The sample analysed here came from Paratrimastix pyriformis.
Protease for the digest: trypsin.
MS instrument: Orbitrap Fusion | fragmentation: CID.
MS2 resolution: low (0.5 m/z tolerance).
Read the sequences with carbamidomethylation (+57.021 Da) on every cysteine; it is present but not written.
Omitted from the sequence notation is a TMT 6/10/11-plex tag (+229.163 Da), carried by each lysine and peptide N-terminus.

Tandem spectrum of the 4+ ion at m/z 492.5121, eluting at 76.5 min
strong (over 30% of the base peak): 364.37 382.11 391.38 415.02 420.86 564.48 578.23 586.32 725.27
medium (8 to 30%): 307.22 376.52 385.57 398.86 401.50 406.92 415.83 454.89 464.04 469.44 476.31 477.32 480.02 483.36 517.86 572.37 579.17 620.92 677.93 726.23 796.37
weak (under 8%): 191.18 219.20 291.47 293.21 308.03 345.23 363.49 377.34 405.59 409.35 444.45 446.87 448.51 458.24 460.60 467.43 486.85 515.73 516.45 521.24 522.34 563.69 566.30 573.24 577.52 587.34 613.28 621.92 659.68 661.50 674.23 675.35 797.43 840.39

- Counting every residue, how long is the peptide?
  It has 15 residues.

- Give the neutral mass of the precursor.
  The m/z less the proton mass (1.00728), all multiplied by 4, is 1966.019 Da.

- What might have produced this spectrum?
  FVHNLPPHAFGSVCR (confident, 99%)

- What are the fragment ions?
  y4 (521.24), y5 (578.23), y6 (725.27), y7 (796.37), y7^2 (398.86), y8^2 (467.43), y9^2 (515.73), y10^2 (564.48), y10^3 (376.52), y11^2 (620.92), y12^2 (677.93), b2 (476.31), b3^2 (307.22), b4^2 (364.37), b5 (840.39), b5^2 (420.86), b6^2 (469.44), b7^2 (517.86), b8^2 (586.32), b8^3 (391.38), b9^3 (415.02), b10^3 (464.04), b2 M+1 (477.32), y4 M+1 (522.34), y5 M+1 (579.17), y6 M+1 (726.23), y7 M+1 (797.43)